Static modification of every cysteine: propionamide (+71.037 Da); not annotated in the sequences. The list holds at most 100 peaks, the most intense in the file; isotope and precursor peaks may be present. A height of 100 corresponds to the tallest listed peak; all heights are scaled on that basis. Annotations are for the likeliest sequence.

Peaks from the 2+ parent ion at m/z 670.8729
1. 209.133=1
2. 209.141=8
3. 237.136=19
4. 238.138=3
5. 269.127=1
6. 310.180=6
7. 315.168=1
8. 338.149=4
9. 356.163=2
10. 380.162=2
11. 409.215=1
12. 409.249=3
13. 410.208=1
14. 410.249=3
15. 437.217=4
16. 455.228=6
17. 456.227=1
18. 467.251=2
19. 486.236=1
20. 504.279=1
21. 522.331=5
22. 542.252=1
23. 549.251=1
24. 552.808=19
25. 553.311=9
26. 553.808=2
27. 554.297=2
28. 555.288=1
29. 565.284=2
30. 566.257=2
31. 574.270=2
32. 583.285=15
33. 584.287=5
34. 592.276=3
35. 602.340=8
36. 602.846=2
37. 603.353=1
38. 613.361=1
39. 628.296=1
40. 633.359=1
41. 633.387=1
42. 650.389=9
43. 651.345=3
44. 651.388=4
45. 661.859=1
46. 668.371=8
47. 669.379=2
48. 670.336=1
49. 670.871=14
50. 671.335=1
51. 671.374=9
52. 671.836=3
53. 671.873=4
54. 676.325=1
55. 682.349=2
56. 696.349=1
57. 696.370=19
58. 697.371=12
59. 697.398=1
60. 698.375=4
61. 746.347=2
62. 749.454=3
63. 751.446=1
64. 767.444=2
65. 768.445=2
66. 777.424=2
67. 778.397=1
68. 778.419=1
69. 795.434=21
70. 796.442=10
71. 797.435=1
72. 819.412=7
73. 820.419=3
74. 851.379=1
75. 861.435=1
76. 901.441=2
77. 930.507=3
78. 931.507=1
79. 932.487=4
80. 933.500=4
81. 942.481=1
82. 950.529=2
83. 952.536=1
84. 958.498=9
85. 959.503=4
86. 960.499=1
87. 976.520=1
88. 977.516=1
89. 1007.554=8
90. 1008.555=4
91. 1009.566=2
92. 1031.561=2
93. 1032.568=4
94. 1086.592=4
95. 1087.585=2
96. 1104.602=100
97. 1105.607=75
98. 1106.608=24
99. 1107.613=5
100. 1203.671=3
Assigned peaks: 310.180 = y2+; 409.249 = y3+; 522.331 = y4+; 650.389 = y5+; 749.454 = y6+; 950.529 = y9+; 1007.554 = y10+; 504.279 = y10++; 1104.602 = y11+; 552.808 = y11++; 1203.671 = y12+; 602.340 = y12++; 237.136 = b2+; 592.276 = b7+; 819.412 = b9+; 410.208 = b9++; 932.487 = b10+; 1031.561 = b11+; 633.359 = y5-NH3+; 933.500 = y9-NH3+; 467.251 = y9-NH3++; 1086.592 = y11-H2O+; 574.270 = b7-H2O+; 209.141 = a2+; 661.859 = prec-H2O++; 670.871 = prec++; 269.127 = int(PGGG); 315.168 = int(SVQ); 455.228 = int(PGGGSV); 238.138 = b2+ isotope; 456.227 = int(PGGGSV) isotope; 553.311 = y11++ isotope; 553.808 = y11++ 2nd isotope; 602.846 = y12++ isotope; 603.353 = y12++ 2nd isotope; 651.388 = y5+ isotope; 671.374 = prec++ isotope; 671.873 = prec++ 2nd isotope; 820.419 = b9+ isotope; 1008.555 = y10+ isotope; 1009.566 = y10+ 2nd isotope; 1105.607 = y11+ isotope; 1106.608 = y11+ 2nd isotope; 1107.613 = y11+ 3rd isotope
Best match: HVPGGGSVQIVYK, 99%
Modifications: none
Precursor mass error: +4.8 ppm
Protein: Microtubule-associated protein tau (MAPT, P10636)
Order not shown by the fragments: G5-S7, Y12-K13

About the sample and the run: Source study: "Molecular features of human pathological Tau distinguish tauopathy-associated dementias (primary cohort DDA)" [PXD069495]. The sample under study is from Homo sapiens. The enzyme used for digestion was trypsin. Acquisition instrument: timsTOF Pro.